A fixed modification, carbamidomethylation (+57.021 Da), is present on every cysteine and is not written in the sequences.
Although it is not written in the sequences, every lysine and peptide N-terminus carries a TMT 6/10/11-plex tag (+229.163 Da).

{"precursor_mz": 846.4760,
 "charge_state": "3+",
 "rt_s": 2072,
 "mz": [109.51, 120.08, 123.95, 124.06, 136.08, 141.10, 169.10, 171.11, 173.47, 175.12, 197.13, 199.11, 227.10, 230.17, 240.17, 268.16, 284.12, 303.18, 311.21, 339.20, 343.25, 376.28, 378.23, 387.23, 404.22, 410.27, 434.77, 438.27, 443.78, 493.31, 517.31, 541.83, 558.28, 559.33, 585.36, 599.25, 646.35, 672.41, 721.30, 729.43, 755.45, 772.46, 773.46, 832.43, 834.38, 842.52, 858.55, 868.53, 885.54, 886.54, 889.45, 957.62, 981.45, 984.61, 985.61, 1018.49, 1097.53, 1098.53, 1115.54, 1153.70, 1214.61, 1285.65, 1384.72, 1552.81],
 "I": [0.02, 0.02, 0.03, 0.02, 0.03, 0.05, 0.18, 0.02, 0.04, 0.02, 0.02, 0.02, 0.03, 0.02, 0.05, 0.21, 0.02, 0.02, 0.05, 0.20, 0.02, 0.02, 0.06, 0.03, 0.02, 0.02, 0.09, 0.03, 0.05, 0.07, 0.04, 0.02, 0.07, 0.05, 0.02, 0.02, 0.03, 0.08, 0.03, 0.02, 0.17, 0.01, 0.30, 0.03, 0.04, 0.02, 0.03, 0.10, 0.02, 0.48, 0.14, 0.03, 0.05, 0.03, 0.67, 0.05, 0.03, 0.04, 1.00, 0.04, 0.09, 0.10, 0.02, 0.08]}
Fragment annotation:
y1	175.12
y3	303.18
y4	404.22
y5	517.31
y6	646.35
y7	832.43
y8	889.45
y9	1018.49
y10	1115.54
y10^2+	558.28
y11	1214.61
y12	1285.65
y13	1384.72
y15	1552.81
b1	343.25
b3	559.33
b4	672.41
b5	773.46
b6	886.54
b7	985.61
b9	1153.70
y10-18	1097.53
y10-17	1098.53
b5-18	755.45
b6-18	868.53
a6	858.55
a7	957.62
internal-PA-28	141.10
internal-PA	169.10
internal-AV	171.11
internal-VP	197.13
internal-PE-28	199.11
internal-PE	227.10
internal-VPA	268.16
internal-PEG	284.12
internal-PAVA	339.20
internal-PAVAV	438.27
internal-PEGWE	599.25
whole tag	230.17
Peptide call: ISELTLVPAVAVPEGWELTGAR (99%)
Modified residues: only the fixed ones | Chemical formula: C113[13C]4H190N27[15N]O34 | Calculated monoisotopic mass: 2536.4104 Da | Backbone bonds with an ion: 18 of 21 | Taxon: Chaetomium thermophilum | Measured neutral mass: 2536.406 Da | Order not shown by the fragments: S2-E3, P8-A9, G20-A21

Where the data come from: The sample was obtained from Thermochaetoides thermophila. The sample: strain: CGMCC 3.17990; material: mycelium; medium: CCM medium; time: 3 days growth; temperature: 30, 50 and 55 °C mixed in one TMT set; fraction: 11. Proteolysis was carried out with trypsin. Which instrument and fragmentation? Q Exactive Plus and HCD.